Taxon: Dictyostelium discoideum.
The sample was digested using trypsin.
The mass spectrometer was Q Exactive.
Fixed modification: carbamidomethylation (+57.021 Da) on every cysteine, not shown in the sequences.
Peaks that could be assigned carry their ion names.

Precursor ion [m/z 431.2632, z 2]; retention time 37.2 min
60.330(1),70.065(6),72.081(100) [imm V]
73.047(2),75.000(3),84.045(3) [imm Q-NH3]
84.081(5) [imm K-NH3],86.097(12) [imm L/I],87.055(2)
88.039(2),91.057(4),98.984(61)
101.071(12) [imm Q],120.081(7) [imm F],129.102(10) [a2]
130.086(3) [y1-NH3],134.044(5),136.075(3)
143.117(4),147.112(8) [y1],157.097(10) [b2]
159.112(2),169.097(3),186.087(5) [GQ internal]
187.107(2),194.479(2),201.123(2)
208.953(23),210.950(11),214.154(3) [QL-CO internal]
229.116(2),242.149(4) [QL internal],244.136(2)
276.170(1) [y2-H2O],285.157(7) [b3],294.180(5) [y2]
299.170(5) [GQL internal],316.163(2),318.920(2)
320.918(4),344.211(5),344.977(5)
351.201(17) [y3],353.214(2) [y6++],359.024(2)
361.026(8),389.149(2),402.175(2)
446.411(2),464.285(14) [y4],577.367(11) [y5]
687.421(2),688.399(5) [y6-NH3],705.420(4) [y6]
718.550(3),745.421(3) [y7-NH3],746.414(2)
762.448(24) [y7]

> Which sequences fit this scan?
VGQLLGFK (0.99)

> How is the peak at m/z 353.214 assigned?
The annotation at m/z 353.214 is y6++, which stands for the last 6 residues (QLLGFK), charge 2+.

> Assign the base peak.
The peak at m/z 72.081 is imm V: the immonium ion of valine.

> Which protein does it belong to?
Cathepsin B (ctsB, Q54QD9), residues 52 to 59.

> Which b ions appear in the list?
b2 and b3.